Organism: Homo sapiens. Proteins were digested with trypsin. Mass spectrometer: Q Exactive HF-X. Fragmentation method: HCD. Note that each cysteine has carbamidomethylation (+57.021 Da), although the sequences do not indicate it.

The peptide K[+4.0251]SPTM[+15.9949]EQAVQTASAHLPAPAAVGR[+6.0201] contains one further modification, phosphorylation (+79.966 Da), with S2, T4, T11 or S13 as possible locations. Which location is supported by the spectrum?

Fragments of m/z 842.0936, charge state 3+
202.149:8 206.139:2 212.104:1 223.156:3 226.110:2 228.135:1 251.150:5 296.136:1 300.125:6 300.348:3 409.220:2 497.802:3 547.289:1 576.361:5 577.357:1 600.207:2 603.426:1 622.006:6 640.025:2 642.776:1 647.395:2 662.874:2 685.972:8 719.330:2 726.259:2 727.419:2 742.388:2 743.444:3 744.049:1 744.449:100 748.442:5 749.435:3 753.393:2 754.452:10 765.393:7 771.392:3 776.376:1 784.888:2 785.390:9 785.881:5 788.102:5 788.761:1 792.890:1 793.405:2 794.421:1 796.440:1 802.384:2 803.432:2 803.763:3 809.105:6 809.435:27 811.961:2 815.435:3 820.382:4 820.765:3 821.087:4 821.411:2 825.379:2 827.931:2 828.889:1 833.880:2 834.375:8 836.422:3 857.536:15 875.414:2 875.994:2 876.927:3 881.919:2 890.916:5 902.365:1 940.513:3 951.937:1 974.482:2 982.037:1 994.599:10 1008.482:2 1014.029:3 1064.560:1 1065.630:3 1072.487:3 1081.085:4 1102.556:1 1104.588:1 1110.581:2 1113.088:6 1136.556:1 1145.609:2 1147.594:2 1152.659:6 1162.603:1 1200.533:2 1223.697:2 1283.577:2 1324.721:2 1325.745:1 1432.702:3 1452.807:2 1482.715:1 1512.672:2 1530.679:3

The modification is located at S2, i.e. K[+4.0251]S[+79.9663]PTM[+15.9949]EQAVQTASAHLPAPAAVGR[+6.0201]. It is S2, and not T4, that fits b2 at 300.125, y21²⁺ at 1064.560 and y22²⁺ at 1113.088. The evidence from b2 at 300.125, b9 at 1072.487 and y22²⁺ at 1113.088 fits S2 and not T11. b2 at 300.125, y22²⁺ at 1113.088 and y12 at 1152.659: consistent with S2, not with S13.

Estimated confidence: 0.99
Identified fragments: 202.15 b2-H3PO4, 223.16 internal-HL-CO, 228.14 internal-VQ, 251.15 internal-HL, 296.14 internal-SAH, 300.13 b2, 409.22 internal-SAHL, 497.80 y10²⁺, 547.29 b5-H3PO4, 576.36 y6, 642.78 b11-NH3²⁺, 647.40 y7, 662.87 y14²⁺, 727.42 y8-NH3, 742.39 y22³⁺, 744.45 y8, 785.39 b15-H3PO4²⁺, 809.44 p-H3PO4³⁺, 811.96 y17²⁺, 820.77 p-CH4SO³⁺, 825.38 b15-H2O²⁺, 834.38 b15²⁺, 836.42 p-NH3³⁺, 857.54 y9, 875.41 b8-H3PO4, 875.99 y18²⁺, 881.92 b16-H2O²⁺, 890.92 b16²⁺, 902.37 b7, 940.51 y19²⁺, 974.48 b9-H3PO4, 982.04 y20-CH4SO²⁺, 994.60 y10, 1014.03 y20²⁺, 1064.56 y21²⁺, 1065.63 y11, 1072.49 b9, 1081.09 y22-CH4SO²⁺, 1102.56 b10-H3PO4, 1113.09 y22²⁺, 1147.59 y23-H3PO4²⁺, 1152.66 y12, 1200.53 b10, 1223.70 y13, 1283.58 b11-H2O, 1432.70 b14-H3PO4, 1452.81 y15, 1512.67 b14-H2O, 1530.68 b14